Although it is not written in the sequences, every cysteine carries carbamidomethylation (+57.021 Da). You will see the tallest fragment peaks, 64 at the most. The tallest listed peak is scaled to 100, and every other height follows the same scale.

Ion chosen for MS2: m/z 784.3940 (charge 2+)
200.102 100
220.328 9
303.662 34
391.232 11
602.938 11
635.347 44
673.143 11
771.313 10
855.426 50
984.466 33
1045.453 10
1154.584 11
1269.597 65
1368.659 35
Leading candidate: AQVDGLEGYPVYTR (0.90)
Formula: C70H106N18O23; Calculated mass: 1566.7678 Da; Measured neutral mass: 1566.773 Da; Residues whose order the peaks leave open: A1-Q2, G5-L6, G8-Y9, P10-R14
Peak annotations:
200.102 100 b2
220.328 9 none
303.662 34 none
391.232 11 none
602.938 11 none
635.347 44 y5
673.143 11 none
771.313 10 none
855.426 50 y7
984.466 33 y8
1045.453 10 none
1154.584 11 y10
1269.597 65 y11
1368.659 35 y12

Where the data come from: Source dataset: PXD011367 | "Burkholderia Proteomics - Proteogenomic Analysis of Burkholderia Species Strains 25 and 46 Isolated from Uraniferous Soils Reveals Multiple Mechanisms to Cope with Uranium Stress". Sample origin: Burkholderia sp. H5.7(2011). Proteins were cut into peptides with trypsin. Spectra were acquired on Q Exactive.